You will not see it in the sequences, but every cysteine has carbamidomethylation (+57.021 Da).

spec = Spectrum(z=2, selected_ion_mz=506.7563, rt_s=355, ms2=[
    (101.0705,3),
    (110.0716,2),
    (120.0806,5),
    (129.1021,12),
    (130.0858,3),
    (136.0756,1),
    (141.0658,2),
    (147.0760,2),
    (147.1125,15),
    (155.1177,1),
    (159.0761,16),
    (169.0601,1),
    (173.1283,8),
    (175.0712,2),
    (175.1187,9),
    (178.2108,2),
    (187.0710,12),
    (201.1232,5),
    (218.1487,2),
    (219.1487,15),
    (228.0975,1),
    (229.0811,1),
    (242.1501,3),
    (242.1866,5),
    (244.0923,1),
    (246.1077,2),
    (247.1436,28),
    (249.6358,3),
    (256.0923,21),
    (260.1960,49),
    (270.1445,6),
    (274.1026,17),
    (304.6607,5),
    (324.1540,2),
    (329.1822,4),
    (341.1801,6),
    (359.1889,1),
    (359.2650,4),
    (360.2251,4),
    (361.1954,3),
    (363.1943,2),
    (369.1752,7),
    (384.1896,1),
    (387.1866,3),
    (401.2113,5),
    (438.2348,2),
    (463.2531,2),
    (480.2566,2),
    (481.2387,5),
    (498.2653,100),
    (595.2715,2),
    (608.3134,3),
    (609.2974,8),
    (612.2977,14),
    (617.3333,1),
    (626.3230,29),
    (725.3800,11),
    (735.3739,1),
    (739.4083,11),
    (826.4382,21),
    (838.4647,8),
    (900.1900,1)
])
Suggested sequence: DASLQPPER [0.99]
Modified residues: none | Theoretical neutral mass: 1011.4985 Da | Precursor error: -0.5 ppm | Explained intensity: 62% | Residues whose order the peaks leave open: D1-A2, P7-E8
Fragment matches:
- 175.1187: y1
- 401.2113: y3
- 498.2653: y4
- 249.6358: y4++
- 626.3230: y5
- 739.4083: y6
- 826.4382: y7
- 187.0710: b2
- 274.1026: b3
- 387.1866: b4
- 612.2977: b6
- 384.1896: y3-NH3
- 480.2566: y4-H2O
- 481.2387: y4-NH3
- 608.3134: y5-H2O
- 609.2974: y5-NH3
- 304.6607: y5-H2O++
- 169.0601: b2-H2O
- 256.0923: b3-H2O
- 369.1752: b4-H2O
- 595.2715: b6-NH3
- 159.0761: a2
- 246.1077: a3
- 359.1889: a4
- 173.1283: int(SL-CO)
- 201.1232: int(SL)
- 242.1501: int(LQ)
- 324.1540: int(PPE)
- 329.1822: int(SLQ)
- 101.0705: immonium Q

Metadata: Digestion enzyme: trypsin. The mass spectrometer was Orbitrap Fusion Lumos.